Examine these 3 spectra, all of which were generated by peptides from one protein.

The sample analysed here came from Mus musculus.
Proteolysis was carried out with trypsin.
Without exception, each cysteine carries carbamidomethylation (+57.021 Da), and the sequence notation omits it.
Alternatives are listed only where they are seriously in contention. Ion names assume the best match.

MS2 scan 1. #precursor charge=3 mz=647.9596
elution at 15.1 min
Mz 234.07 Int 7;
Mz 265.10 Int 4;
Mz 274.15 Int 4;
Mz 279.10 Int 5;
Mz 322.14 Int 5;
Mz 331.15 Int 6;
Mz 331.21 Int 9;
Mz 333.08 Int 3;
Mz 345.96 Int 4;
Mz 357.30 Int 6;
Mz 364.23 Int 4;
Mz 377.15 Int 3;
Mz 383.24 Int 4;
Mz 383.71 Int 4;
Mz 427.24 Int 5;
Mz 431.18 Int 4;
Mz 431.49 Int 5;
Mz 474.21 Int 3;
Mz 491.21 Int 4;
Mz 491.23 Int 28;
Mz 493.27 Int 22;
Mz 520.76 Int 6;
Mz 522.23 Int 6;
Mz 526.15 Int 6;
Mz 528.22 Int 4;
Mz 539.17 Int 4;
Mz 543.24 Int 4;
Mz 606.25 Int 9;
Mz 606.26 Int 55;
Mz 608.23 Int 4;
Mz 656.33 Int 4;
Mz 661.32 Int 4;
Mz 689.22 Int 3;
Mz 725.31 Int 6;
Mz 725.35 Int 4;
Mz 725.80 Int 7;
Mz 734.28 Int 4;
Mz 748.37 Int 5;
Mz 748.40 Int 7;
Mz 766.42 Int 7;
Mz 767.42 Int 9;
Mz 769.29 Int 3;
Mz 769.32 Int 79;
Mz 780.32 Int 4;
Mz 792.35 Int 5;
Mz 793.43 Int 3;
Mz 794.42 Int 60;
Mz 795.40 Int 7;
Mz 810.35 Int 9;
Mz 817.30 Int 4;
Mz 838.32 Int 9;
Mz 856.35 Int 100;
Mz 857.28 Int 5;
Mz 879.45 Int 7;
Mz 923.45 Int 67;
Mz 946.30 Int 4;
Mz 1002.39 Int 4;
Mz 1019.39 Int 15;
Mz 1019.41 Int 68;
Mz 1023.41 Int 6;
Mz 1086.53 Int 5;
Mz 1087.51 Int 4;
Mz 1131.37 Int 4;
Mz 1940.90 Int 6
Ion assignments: y3 +GVR 331.21; y4 +C 491.23; y5 +D 606.26; y6 +Y 769.32; y7 +S 856.35; y8 +Y 1019.41; y12²⁺ 725.31; b3 +LHL 364.23; b4 +E 493.27; b7 +PGF 794.42; b8 +E 923.45; b9 +Y 1086.53; y4-NH3 474.21; y8-NH3 1002.39; a7 766.42; internal YD 279.10; internal DCG 333.08; internal SYDC 526.15
Putative IDs:
- LHLEPGFEYSYDCGVR	confident

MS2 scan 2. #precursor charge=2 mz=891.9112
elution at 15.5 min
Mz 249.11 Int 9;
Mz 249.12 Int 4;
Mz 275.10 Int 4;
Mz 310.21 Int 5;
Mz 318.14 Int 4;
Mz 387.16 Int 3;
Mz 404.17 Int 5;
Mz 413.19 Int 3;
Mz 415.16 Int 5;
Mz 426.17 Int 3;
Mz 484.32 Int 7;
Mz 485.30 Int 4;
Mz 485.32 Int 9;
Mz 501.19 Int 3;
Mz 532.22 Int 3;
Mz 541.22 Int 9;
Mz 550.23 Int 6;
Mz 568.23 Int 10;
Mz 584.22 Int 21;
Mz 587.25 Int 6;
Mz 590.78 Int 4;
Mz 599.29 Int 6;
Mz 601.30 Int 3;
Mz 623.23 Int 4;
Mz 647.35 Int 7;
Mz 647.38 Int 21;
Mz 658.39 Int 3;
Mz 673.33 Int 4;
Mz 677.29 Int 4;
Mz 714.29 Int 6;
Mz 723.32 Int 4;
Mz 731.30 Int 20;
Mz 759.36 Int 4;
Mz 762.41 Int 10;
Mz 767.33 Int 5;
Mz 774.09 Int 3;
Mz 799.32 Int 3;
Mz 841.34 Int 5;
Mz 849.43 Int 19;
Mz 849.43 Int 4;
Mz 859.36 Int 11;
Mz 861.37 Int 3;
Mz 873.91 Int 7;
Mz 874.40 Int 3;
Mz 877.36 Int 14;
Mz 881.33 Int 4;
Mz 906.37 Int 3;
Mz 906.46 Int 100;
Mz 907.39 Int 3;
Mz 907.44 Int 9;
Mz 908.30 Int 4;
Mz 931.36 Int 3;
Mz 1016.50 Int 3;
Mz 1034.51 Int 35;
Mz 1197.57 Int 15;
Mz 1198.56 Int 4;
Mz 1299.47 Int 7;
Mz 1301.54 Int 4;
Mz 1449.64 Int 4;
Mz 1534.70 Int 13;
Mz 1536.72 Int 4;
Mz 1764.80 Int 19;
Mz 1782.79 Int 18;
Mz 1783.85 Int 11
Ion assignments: y4 484.32; y5 +Y 647.38; y6 +D 762.41; y7 +S 849.43; y8 +G 906.46; y9 +Q 1034.51; y10 +Y 1197.57; y10²⁺ 599.29; y13 +SSY 1534.70; b2 +TF 249.12; b7 877.36; y9-H2O 1016.50; y10-NH3²⁺ 590.78; b3-H2O 318.14; b5-H2O 568.23; b6-H2O 731.30; b7-H2O 859.36; internal PLV 310.21; internal SSYY 501.19
Putative IDs:
- TFSSYYQGSDYPLVR	confident

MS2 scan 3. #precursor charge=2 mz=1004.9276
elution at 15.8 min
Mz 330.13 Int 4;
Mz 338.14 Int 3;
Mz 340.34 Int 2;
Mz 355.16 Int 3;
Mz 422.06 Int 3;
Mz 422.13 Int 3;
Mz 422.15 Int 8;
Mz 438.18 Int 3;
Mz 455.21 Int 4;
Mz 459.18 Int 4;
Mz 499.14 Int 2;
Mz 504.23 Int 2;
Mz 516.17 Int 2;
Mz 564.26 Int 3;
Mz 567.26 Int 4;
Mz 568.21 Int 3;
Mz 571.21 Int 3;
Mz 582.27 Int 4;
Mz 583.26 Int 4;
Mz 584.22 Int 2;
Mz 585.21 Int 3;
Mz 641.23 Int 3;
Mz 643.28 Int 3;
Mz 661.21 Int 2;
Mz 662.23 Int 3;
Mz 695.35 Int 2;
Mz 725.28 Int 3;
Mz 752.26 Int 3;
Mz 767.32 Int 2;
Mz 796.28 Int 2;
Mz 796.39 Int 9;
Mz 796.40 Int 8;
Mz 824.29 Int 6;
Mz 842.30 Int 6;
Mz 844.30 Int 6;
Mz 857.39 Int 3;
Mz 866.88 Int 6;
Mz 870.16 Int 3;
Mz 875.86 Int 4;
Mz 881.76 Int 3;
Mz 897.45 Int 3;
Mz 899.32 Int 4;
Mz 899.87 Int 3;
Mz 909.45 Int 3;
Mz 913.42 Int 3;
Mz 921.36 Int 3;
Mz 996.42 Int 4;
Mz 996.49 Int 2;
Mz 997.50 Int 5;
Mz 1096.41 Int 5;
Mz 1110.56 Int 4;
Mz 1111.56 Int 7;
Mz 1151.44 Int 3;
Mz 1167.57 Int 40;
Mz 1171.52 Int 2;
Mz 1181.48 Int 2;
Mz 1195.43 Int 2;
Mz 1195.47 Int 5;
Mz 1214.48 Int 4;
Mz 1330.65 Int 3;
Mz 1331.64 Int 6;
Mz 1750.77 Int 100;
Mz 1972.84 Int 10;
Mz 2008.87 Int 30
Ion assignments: y4 582.27; y5 +L 695.35; y6 +T 796.40; y9 +NTV 1110.56; y10 +G 1167.57; y11 +Y 1330.65; y14 +PCY 1750.77; b4 516.17; b6 +YY 842.30; b7 +G 899.32; y4-H2O 564.26; y14-H2O²⁺ 866.88; b3-H2O 338.14; b6-H2O 824.29; b9-H2O 1096.41; b10-H2O 1195.47; precursor-NH3²⁺ 996.42; precursor 2008.87; internal PCYY 584.22; internal PCYYG 641.23
Putative IDs:
- EEPCYYGNTVTLQCFK	confident

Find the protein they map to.
Zona pellucida sperm-binding protein 1 (Zp1, Q62005).

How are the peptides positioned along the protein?
LHLEPGFEYSYDCGVR (23-38), EEPCYYGNTVTLQCFK (259-274), TFSSYYQGSDYPLVR (408-422).

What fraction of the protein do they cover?
47 of the 623 residues, or 8%.